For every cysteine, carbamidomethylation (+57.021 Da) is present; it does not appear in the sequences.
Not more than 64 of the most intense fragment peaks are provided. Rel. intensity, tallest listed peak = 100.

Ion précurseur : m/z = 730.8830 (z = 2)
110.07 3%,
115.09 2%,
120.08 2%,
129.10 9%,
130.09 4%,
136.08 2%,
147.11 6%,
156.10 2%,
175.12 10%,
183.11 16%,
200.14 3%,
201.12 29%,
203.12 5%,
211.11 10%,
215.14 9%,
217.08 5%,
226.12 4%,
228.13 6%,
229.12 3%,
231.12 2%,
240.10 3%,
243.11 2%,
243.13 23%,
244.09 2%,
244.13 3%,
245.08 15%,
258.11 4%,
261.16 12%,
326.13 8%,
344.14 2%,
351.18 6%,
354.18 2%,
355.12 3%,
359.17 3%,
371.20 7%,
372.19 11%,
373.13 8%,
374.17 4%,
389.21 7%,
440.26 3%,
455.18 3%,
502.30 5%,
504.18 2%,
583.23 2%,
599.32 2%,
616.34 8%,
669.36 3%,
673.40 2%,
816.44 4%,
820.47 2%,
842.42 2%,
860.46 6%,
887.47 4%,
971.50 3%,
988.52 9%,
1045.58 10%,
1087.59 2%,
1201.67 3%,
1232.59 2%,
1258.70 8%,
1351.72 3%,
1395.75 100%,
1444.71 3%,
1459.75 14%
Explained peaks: y1 at 147.11, y4 at 440.26, y6 at 669.36, y7 at 816.44, y8 at 887.47, y9 at 988.52, y10 at 1087.59, b2 at 243.13, b3 at 374.17, y1-H2O at 129.10, y1-NH3 at 130.09, y9-NH3 at 971.50, a2 at 215.14, imm(H) at 110.07, imm(F) at 120.08
Best match: IEMVTAFTQGHVK (confidence 99%)
Error: +1.4 ppm
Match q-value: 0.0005
Precursor neutral mass: 1459.751 Da
Order not fixed by the main ion series: I1-E2, T8-Q9, G10-V12

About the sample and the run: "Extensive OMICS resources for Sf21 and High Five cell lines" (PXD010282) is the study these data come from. The study covers Spodoptera frugiperda and Trichoplusia ni. Sample conditions: strain: Sf21; material: cells; extract: tryptic peptides, high pH reversed-phase prefractionated; method: MaxQuant Andromeda peak list, HCD FTMS. Digested with trypsin. Where isotope peaks gave a fragment's charge, it was converted to its singly charged m/z.